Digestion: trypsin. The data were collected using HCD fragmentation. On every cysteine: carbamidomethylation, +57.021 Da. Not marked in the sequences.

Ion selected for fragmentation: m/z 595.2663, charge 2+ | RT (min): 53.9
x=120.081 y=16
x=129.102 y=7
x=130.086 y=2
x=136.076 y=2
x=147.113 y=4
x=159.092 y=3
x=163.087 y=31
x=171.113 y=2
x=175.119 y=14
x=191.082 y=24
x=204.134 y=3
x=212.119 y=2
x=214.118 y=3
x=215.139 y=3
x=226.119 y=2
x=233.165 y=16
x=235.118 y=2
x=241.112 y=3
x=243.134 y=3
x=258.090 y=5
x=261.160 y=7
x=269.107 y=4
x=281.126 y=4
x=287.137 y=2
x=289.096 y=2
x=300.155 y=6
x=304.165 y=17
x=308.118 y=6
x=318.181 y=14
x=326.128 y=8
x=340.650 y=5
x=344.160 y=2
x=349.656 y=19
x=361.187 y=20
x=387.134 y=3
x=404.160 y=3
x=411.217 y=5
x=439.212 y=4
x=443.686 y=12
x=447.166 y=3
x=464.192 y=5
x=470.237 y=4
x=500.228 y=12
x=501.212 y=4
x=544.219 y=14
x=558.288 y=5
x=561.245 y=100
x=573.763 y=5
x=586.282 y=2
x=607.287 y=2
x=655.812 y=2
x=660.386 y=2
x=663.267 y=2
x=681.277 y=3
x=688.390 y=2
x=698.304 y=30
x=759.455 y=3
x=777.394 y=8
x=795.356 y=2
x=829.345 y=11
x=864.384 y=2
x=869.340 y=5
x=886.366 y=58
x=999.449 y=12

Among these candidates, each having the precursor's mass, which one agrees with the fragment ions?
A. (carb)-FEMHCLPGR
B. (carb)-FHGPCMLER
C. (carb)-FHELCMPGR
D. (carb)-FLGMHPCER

D ((carb)-FLGMHPCER).

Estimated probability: 0.99
Assigned peaks: 561.25 = y4+ | 886.37 = b7+ | 163.09 = a1+ | 698.30 = y5+ | 191.08 = b1+ | 361.19 = b3+ | 349.66 = y5++ | 304.17 = b2+ | 120.08 = immonium F | 175.12 = y1+ | 544.22 = y4-NH3+ | 500.23 = y8++ | 999.45 = y8+ | 443.69 = b7++ | 829.35 = y6+ | 326.13 = GMH internal | 869.34 = y7-NH3+ | 464.19 = y3+ | 340.65 = y5-H2O++ | 258.09 = PC internal | 439.21 = LGMH internal | 269.11 = MH internal | 281.13 = y4++ | 387.13 = PCE internal | 241.11 = MH-CO internal | 447.17 = y3-NH3+ | 681.28 = y5-NH3+ | 235.12 = HP internal | 287.14 = y2-NH3+ | 171.11 = LG internal